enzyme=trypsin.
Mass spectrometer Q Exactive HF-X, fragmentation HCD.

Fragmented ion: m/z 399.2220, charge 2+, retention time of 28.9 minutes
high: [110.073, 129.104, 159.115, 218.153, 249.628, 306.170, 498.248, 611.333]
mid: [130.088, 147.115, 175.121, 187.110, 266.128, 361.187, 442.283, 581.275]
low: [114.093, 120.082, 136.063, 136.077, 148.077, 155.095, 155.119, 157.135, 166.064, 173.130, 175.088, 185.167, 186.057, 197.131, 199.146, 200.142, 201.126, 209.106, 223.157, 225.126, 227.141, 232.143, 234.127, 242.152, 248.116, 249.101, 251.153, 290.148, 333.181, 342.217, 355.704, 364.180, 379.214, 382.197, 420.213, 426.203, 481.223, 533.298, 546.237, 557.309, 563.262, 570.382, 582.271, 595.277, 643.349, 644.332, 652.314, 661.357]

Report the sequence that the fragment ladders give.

With a charge of 2+, the precursor at m/z 399.2220 amounts to 796.429 Da as a neutral molecule.

From the C-terminus, the y series, with water plus one proton (19.018) as its origin:
y1 175.121: +156.103 = R
y2 290.148: +115.027 = D
y3 361.187: +71.039 = A
y4 498.248: +137.061 = H
y5 611.333: +113.085 = L/I
MH+ exceeds the last y ion by 186.10, corresponding to tentatively S + V, order unknown

These steps get as far as (186.10 Da)LHADR, leaving the gaps open. L is written for L/I.

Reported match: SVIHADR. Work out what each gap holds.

Gap 186.10 -> SV (186.100)
Calculated mass 796.419 Da; observed 796.429 Da.

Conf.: 0.99
Peaks accounted for: 110.073 H immonium; 159.115 a2; 175.121 y1; 187.110 b2; 209.106 internal-HA; 223.157 internal-IH-CO; 249.628 y4++; 251.153 internal-IH; 290.148 y2; 306.170 y5++; 355.704 y6++; 361.187 y3; 481.223 y4-NH3; 498.248 y4; 611.333 y5